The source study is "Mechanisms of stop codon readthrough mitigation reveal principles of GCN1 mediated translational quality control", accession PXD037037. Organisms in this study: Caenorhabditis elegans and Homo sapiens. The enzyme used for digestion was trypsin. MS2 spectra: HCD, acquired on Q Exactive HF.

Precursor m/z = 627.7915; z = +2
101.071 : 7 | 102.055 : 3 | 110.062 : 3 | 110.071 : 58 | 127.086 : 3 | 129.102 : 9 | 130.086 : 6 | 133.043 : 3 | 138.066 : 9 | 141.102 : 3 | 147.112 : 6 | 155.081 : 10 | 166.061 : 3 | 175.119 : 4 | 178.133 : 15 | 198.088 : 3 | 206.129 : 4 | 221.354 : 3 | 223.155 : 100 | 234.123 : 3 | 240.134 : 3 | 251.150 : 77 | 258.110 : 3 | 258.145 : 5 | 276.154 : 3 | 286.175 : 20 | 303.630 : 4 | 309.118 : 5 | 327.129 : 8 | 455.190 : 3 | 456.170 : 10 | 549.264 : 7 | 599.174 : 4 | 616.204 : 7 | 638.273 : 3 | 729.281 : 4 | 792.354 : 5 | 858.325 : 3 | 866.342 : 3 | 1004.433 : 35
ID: HLPDNEC[Carbamidomethyl]IEK (prob. 0.99)
Modified residues: carbamidomethylation on C7 | Precursor mass error: -2.1 ppm | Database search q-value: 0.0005 | From protein: Arginine--tRNA ligase, cytoplasmic (RARS1, P54136) | Protein positions: 144-153 | Measured neutral mass: 1253.568 Da | Stretches of unproven order: H1-L2, P3-D4, N5-E6
Identified fragments:
| m/z | ion |
|---|---|
| 147.11 | y1 |
| 276.15 | y2 |
| 549.26 | y4 |
| 792.35 | y6 |
| 1004.43 | y8 |
| 251.15 | b2 |
| 866.34 | b7 |
| 129.10 | y1-H2O |
| 130.09 | y1-NH3 |
| 258.15 | y2-H2O |
| 223.16 | a2 |
| 327.13 | int(PDN) |
| 456.17 | int(PDNE) |
| 616.20 | int(PDNEC[Carbamidomethyl]) |
| 729.28 | int(PDNEC[Carbamidomethyl]I) |
| 102.06 | E immonium |
| 110.07 | H immonium |
| 133.04 | C(cam) immonium |